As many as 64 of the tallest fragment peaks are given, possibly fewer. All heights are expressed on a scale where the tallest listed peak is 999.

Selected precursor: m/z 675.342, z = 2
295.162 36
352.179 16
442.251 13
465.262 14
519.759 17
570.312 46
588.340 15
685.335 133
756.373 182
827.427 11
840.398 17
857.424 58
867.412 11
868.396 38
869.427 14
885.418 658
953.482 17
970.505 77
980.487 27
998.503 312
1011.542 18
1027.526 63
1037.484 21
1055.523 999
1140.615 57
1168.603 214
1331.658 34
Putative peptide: FFGLLWYAVAY (75%)
Fragment assignments: 352.18 b3 | 465.26 b4 | 885.42 y7 | 970.51 a8 | 980.49 b8-18 | 998.50 b8 | 1055.52 y9 | 1140.62 a10 | 1168.60 b10

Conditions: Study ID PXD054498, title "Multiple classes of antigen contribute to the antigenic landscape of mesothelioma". In terms of species, the sample is from Homo sapiens. Conditions of this sample: material: pleural effusion cells; clinical group: epithelioid malignant pleural mesothelioma; extract: HLA class I peptides (W6/32 immunoprecipitation). Was there a digestion step? No, the peptides were measured without protease treatment. Instrument used: Bruker Daltonics timsTOF series.